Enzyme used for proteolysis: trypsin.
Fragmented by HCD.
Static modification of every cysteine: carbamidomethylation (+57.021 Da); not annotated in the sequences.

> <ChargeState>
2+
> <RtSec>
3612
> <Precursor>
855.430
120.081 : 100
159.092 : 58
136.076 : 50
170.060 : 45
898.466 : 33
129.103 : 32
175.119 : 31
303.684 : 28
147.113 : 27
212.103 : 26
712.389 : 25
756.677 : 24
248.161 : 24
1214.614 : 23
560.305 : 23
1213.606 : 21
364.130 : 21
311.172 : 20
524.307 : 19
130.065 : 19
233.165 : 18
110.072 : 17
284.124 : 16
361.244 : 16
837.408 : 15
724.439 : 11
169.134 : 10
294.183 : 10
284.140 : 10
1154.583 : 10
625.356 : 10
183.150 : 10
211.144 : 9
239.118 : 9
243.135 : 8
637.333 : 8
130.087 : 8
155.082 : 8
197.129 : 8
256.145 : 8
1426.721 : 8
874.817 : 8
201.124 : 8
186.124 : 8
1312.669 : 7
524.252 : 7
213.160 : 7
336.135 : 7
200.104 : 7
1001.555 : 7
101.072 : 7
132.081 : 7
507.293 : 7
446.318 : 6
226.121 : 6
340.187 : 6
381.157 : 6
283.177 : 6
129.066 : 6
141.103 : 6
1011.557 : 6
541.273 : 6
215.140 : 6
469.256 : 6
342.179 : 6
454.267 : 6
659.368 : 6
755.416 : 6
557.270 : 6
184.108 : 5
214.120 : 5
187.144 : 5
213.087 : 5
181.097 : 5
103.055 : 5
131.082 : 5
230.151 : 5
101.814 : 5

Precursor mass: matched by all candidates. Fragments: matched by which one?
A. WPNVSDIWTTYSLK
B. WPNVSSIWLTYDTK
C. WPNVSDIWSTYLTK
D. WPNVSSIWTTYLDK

C
For the b and y ions, the match counts are 8 for A, 6 for B, 12 for C and 5 for D.

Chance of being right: 99%
Fragment assignments:
129.103 → y1-H2O
130.087 → y1-NH3
136.076 → immonium Y
147.113 → y1
159.092 → immonium W
230.151 → y2-H2O
248.161 → y2
256.145 → a2
284.140 → b2
311.172 → internal PNV
361.244 → y3
381.157 → b3-NH3
524.307 → y4
625.356 → y5
712.389 → y6
898.466 → y7
1011.557 → y8
1213.606 → y10
1214.614 → y10 isotope
1312.669 → y11
1426.721 → y12